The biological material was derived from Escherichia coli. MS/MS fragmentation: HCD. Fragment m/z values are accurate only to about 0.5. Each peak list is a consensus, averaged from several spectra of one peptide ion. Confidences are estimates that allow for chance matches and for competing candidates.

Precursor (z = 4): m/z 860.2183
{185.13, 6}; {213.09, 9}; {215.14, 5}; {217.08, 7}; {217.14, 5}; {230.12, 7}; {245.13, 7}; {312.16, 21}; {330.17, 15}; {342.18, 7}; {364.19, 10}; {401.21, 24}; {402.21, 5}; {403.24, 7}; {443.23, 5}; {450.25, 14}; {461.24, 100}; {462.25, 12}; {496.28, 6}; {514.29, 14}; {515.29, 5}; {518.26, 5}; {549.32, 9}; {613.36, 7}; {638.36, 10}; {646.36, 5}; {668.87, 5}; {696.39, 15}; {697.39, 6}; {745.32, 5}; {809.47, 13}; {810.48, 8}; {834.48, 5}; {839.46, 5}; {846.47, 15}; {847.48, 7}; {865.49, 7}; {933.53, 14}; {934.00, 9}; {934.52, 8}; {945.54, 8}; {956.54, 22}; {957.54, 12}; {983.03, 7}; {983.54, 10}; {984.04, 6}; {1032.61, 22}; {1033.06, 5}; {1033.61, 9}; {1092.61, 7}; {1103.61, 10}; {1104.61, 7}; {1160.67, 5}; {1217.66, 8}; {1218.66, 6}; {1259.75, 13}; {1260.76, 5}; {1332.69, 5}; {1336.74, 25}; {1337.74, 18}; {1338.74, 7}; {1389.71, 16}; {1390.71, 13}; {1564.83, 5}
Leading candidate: RNADGLGMLVAQAAHAFLLWHGVLPDVEPVIK (about even)
Annotated peaks: 342.18 is b3 | 514.29 is b5 or b10(2+) | 1033.06 is y29(3+)